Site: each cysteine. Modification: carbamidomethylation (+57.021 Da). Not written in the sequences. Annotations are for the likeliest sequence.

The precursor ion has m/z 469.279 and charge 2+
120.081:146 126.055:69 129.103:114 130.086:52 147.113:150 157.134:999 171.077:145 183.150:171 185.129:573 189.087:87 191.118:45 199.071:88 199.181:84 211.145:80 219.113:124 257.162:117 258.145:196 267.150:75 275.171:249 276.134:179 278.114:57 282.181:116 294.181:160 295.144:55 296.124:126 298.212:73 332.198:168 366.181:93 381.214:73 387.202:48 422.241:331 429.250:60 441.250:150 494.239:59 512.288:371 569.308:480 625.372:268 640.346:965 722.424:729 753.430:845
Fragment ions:
120.081 imm F
129.103 y1-H2O
130.086 y1-NH3
147.113 y1
157.134 a2
185.129 b2
191.118 internal-AF-CO
219.113 internal-AF
257.162 y2-H2O
258.145 y2-NH3
267.150 internal-FF-CO
275.171 y2
276.134 internal-FQ
295.144 internal-FF
298.212 b3
332.198 internal-IAF
366.181 internal-AFF
422.241 y3
494.239 internal-AFFQ
569.308 y4
640.346 y5
753.430 y6
ID: ALIAFFQK - near certain, 99%
PTMs: none; Cleavages seen: 6 of 7; Source protein: Small ribosomal subunit protein uS9 (LOC113500369, A0A7E5W8Z9); Species: Trichoplusia ni

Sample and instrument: Species listed for the study: Spodoptera frugiperda and Trichoplusia ni. Recorded for this sample: strain: High Five; material: cells; extract: tryptic peptides, high pH reversed-phase prefractionated; method: MaxQuant Andromeda peak list, HCD FTMS. Proteins were proteolysed with trypsin. Charge deconvolution was applied to those fragments whose charge was readable.